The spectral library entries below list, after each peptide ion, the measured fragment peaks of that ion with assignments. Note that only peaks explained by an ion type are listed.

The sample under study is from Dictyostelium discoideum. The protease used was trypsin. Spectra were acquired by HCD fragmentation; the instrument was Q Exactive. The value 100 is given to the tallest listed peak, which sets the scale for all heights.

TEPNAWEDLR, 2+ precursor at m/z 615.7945
86.097 100 immonium L/I
102.056 9 immonium E
159.092 8 immonium W
175.119 39 y1
203.103 39 a2
231.098 10 b2
283.142 22 internal PNA
288.204 59 y2
500.746 9 y8^2
501.250 11 y8^2 isotope
718.358 11 y5
789.389 32 y6
903.429 49 y7
1000.483 39 y8
Confidence in the match: 99%

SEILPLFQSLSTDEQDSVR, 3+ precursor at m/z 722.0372
175.120 12 y1
183.150 29 internal LP-CO
189.087 29 a2
211.144 31 internal LP
217.083 100 b2
330.167 59 b3
361.221 30 y3
604.308 17 y5
733.352 14 y6
848.384 37 y7
949.424 36 y8
1036.454 59 y9
1149.532 35 y10
1236.580 37 y11
Confidence in the match: 99%

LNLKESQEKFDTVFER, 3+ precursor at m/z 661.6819
175.119 33 y1
183.113 15 internal TV-H2O
200.140 16 a2
201.124 11 internal TV
211.109 12 b2-NH3
228.135 67 b2
434.199 10 y3-NH3
451.228 27 y3
550.299 14 y4
651.344 66 y5
748.850 33 y12-H2O^2
757.861 31 y12^2
766.378 84 y6
821.907 68 y13^2
878.454 15 y14^2
913.440 100 y7
1041.528 12 y8
Confidence in the match: 99%